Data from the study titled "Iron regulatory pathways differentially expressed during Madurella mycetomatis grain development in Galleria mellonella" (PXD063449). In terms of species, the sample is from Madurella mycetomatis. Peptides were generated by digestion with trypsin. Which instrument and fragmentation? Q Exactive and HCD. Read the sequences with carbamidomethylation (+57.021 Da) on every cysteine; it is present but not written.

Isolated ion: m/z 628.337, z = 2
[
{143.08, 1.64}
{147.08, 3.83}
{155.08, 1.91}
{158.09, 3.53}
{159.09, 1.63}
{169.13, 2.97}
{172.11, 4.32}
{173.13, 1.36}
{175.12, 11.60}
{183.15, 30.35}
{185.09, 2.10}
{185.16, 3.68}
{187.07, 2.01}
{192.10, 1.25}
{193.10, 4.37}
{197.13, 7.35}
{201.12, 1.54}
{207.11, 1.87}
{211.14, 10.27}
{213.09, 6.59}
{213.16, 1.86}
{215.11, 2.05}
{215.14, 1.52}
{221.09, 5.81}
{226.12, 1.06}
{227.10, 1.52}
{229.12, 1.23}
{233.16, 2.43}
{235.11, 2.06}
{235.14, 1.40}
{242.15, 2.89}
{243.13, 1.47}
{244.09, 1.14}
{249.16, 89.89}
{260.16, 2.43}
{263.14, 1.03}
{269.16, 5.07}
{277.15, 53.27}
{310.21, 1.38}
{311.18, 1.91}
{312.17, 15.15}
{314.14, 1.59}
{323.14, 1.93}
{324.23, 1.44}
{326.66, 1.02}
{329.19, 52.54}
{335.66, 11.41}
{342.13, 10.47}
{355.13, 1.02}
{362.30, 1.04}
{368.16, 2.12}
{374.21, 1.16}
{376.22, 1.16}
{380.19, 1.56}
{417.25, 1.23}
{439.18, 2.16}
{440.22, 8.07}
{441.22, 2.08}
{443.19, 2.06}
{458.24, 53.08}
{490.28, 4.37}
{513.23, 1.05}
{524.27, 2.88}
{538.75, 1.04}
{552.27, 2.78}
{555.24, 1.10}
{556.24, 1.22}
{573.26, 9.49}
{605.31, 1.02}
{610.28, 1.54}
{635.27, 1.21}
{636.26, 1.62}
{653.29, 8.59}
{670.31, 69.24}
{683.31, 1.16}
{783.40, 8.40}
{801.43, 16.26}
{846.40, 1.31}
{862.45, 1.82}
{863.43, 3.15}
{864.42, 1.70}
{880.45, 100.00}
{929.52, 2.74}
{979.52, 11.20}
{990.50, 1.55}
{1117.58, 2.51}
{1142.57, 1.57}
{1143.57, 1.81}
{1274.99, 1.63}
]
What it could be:
1) IYVPLPDEPGR (confidence 99%)
Modifications: none
Chemical formula: C58H90N14O17
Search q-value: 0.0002
Protein: Cell division control protein 48 (MMYC01_207717, A0A175VYV0)
Location: 664-674
Taxon: Madurella mycetomatis
Neutral mass: 1254.659 Da
Order taken from the database: P9-G10
Explained peaks:
PG internal 155.08
y1-NH3 158.09
VP-CO internal 169.13
y1 175.12
PL-CO internal 183.15
PD-CO internal 185.09
VP internal 197.13
PL internal 211.14
PD internal 213.09
y2-NH3 215.11
EP internal 227.10
YV-CO internal 235.14
a2 249.16
YV internal 263.14
b2 277.15
VPL internal 310.21
y3-H2O 311.18
y3-NH3 312.17
y6-H2O^2+ 326.66
y3 329.19
y6^2+ 335.66
PDE internal 342.13
b3 376.22
PDEP internal 439.18
y4-H2O 440.22
y4 458.24
PLPDE internal 552.27
y5-NH3 556.24
y5 573.26
y6-NH3 653.29
y6 670.31
y7 783.40
y8-H2O 862.45
y8-NH3 863.43
y8 880.45
y9 979.52
y10 1142.57
y10 13C 1143.57